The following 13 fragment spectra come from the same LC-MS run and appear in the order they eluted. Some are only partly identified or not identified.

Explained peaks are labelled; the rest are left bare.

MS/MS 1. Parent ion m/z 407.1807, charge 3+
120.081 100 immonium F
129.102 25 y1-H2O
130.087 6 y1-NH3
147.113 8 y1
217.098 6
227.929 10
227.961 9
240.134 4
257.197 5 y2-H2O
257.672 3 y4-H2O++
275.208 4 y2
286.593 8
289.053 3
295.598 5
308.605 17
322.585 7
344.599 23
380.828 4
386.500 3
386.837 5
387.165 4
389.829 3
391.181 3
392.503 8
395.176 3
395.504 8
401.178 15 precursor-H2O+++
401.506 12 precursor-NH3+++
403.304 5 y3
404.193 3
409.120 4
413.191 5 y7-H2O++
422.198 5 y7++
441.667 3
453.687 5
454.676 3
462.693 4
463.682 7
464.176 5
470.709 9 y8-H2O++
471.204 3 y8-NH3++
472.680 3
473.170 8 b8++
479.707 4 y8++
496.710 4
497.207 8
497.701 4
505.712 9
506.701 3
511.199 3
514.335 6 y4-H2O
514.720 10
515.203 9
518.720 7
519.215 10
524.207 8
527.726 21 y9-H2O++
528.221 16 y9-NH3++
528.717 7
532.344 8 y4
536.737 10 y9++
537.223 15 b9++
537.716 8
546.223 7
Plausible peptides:
1. FNDGTDEKKK + a calcium ion in place of two protons (+37.947 Da) (site open)	90%

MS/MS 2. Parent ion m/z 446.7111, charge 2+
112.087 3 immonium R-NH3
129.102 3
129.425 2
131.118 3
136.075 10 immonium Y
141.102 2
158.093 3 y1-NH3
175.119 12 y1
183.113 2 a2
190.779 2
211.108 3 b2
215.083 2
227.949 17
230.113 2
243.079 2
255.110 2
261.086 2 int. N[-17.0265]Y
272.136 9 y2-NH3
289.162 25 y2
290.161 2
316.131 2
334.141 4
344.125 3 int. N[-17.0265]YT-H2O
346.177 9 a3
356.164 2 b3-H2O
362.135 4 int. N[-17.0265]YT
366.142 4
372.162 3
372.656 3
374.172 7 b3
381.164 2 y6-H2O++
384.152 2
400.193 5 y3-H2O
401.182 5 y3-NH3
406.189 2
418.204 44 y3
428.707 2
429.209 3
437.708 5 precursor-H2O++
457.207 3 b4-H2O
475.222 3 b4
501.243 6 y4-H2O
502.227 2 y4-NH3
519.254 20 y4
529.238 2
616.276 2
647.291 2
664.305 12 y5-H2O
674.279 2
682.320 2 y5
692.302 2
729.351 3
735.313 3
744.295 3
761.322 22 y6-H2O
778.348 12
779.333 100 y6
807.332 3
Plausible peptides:
1. IN[-17.0265]YTENR	75%

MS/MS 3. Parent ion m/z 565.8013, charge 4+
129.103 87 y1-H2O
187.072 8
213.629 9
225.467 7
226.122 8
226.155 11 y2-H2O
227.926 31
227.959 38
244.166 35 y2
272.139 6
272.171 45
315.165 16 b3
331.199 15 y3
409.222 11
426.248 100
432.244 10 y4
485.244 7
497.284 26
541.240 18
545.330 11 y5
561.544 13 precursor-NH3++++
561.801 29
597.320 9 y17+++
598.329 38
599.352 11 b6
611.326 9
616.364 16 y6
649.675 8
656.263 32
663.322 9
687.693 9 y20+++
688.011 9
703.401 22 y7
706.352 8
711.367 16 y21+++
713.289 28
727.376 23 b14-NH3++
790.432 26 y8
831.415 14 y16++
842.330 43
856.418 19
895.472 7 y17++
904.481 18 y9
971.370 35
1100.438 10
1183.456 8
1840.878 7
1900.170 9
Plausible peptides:
1. KADGVKPQTN[+0.9840]STKNSSAITSPK	50%
2. KADGVKPQ[+0.9840]TNSTKNSSAITSPK	35%
3. KADGVKPQTNSTKN[+0.9840]SSAITSPK	5%
The site of the modification is ambiguous.

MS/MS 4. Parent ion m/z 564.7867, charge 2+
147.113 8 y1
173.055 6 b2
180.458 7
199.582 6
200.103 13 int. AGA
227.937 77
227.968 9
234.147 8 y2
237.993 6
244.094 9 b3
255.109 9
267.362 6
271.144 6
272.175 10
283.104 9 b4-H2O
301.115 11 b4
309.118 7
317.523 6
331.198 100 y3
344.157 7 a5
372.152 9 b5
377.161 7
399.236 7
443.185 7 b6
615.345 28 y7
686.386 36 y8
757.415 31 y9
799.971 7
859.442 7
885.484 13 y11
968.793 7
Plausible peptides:
1. GDAGAAAGGGIPSK	99%

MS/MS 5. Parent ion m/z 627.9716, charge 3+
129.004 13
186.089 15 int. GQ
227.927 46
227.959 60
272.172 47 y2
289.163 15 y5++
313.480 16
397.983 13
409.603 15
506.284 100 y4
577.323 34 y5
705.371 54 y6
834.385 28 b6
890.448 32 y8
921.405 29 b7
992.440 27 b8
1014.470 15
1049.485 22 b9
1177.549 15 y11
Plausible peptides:
1. TRQEW[+3.9949]ESAGQQAPHPR	80%

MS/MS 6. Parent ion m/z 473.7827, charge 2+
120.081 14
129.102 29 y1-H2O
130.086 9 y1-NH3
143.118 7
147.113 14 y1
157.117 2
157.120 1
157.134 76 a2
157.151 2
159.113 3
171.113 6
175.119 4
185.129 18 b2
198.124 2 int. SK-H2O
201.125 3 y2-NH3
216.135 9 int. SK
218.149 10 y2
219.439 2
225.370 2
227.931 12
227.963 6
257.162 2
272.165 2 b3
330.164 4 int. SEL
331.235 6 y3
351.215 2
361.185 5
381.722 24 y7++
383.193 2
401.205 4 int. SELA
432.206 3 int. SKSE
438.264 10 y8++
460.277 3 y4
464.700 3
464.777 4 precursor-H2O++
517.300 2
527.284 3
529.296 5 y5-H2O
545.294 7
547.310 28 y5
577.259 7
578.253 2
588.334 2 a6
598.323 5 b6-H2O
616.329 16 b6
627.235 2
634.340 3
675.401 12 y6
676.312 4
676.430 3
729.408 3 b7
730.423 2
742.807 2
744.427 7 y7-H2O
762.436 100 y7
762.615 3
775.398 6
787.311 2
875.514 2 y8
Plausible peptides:
1. AISKSELAK	99%

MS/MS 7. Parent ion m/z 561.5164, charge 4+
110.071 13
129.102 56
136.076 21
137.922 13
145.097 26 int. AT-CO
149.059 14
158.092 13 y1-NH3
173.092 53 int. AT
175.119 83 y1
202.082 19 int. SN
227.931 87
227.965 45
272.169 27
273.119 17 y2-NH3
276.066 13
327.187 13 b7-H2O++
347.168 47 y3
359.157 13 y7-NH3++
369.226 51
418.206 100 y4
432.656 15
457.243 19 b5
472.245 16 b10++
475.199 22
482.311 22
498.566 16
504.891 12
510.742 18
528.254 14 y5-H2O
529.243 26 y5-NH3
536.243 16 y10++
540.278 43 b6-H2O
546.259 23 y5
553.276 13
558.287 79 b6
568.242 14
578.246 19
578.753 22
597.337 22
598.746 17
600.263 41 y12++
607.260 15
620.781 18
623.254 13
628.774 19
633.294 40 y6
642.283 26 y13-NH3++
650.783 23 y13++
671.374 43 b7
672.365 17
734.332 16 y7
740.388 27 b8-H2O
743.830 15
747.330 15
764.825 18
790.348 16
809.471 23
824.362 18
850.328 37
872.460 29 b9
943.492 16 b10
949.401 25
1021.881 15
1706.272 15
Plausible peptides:
1. KAEGATLSNATGAVESTSQAGDR, carrying a sodium ion in place of a proton (+21.982 Da) at an undetermined site	90%

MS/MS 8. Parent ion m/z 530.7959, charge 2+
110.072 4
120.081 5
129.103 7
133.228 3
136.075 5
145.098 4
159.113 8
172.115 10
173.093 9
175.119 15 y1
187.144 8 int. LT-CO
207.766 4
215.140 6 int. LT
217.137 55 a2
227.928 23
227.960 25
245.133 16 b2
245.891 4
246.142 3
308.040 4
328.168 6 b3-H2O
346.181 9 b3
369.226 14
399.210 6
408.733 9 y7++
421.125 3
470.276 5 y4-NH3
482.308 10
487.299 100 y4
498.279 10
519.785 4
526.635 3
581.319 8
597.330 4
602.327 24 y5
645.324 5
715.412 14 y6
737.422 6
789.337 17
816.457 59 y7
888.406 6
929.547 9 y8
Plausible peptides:
1. MLTIN[+0.9840]PSKR	99%

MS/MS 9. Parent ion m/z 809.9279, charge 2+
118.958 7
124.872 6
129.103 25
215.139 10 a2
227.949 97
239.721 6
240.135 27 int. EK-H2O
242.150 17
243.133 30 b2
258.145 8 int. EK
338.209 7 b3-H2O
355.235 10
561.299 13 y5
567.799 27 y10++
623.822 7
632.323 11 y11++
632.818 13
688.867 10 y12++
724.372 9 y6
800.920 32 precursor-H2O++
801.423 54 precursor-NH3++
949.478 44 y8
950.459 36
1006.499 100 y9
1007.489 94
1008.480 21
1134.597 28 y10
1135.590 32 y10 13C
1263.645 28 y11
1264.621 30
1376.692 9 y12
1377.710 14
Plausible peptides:
1. Q[+0.9840]LIEKGPQYGSLER	60%
2. QLIEKGPQYGSLER at M+1	25%

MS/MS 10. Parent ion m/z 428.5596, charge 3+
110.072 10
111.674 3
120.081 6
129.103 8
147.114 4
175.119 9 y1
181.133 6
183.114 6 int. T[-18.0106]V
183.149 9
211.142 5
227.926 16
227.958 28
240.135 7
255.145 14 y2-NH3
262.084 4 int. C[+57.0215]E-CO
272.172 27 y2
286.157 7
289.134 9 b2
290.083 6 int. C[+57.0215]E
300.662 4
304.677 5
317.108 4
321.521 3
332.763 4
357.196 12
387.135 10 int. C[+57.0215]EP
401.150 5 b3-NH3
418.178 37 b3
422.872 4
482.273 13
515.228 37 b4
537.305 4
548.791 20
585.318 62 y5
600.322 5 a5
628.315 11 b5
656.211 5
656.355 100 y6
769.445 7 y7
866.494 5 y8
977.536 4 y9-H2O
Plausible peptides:
1. KC[+57.0215]EPIAMT[-18.0106]VPR	85%

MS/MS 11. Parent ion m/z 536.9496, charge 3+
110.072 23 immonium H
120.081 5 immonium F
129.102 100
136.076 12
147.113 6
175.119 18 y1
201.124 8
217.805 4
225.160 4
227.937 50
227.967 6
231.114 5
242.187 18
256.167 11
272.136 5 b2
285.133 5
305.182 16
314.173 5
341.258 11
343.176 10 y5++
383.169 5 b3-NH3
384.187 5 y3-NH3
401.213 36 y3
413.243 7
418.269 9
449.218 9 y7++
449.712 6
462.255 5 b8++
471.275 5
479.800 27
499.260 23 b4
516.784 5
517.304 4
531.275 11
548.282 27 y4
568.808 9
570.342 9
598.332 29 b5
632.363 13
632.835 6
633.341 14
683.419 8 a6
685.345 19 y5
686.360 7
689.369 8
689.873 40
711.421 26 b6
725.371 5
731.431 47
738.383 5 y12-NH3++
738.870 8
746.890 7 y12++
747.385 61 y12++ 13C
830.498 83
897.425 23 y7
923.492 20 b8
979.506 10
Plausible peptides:
1. DRQVVLPDHFPER at M+1	99%

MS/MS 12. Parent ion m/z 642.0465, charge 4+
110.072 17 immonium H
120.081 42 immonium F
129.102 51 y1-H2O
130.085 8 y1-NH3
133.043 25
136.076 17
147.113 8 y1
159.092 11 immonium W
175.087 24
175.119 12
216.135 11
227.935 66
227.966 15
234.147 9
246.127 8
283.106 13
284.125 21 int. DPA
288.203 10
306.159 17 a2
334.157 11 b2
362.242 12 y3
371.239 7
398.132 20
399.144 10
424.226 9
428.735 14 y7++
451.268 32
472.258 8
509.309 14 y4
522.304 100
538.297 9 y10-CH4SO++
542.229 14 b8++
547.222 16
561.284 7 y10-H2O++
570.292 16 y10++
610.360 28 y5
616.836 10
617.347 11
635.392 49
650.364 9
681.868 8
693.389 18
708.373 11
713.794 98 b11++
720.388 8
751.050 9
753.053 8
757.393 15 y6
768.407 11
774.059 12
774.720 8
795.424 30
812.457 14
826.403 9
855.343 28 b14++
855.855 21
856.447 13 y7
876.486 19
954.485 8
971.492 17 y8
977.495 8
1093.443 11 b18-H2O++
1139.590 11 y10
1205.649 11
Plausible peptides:
1. FWAHEHW[+31.9898]GLDDPADVM[+15.9949]TFSKK	75%
2. FW[+31.9898]AHEHWGLDDPADVM[+15.9949]TFSKK	5%
The site of the modification is ambiguous.

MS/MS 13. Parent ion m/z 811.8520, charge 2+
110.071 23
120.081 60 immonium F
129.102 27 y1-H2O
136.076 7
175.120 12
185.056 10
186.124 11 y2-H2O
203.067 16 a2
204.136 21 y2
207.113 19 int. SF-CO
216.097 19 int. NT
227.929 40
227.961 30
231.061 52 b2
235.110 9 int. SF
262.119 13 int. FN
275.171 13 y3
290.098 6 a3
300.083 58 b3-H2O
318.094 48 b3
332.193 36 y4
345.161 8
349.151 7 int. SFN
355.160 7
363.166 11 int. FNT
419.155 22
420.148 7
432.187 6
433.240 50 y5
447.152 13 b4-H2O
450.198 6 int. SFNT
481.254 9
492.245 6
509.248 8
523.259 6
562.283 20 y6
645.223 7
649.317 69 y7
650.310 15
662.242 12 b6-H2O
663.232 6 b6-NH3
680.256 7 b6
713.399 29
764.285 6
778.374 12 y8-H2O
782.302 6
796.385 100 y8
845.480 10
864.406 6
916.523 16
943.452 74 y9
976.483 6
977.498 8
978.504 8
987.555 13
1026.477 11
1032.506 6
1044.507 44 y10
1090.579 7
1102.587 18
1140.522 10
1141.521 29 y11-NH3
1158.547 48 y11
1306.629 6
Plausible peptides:
1. DDSFNTFFSETGAGK	99%

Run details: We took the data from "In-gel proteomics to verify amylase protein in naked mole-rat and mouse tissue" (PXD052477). Organisms in this study: Mus musculus and Heterocephalus glaber. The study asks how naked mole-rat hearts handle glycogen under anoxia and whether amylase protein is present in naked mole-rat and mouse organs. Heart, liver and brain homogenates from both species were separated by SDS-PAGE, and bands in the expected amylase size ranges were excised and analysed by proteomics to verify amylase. The sample: extract: in-gel tryptic digest. Protease used: trypsin. Acquisition details: instrument Orbitrap Exploris 480, fragmentation HCD.